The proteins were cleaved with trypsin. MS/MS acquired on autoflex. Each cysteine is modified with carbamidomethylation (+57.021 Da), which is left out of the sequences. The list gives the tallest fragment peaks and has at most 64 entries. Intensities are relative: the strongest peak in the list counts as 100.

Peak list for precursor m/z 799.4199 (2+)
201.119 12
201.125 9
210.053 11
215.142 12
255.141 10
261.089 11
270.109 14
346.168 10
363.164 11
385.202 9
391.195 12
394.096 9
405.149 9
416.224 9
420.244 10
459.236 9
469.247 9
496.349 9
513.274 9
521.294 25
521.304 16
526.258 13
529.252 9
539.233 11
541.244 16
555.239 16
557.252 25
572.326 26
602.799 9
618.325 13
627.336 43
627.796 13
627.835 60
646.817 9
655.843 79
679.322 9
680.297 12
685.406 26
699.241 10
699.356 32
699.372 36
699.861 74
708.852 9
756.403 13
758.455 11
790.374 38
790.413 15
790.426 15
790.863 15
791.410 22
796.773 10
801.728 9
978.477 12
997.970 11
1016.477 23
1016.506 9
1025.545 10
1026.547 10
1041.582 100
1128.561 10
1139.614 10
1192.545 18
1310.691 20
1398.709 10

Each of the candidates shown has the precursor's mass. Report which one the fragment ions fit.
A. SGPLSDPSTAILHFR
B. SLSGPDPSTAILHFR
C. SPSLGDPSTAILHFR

Option B. Ion types: b and y; matched: 6 for A, 11 for B and 7 for C.

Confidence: 99%
Ion assignments: 201.13 = b2 | 270.11 = internal GPD | 420.24 = y7-18^2 | 521.29 = y9^2 | 557.25 = b6 | 572.33 = y4 | 618.33 = y11-18^2 | 627.34 = y11^2 | 627.84 = y11^2 iso1 | 655.84 = y12^2 | 685.41 = y5 | 699.36 = y13^2 | 790.41 = prec-18^2 | 1041.58 = y9 | 1139.61 = b12 | 1310.69 = y12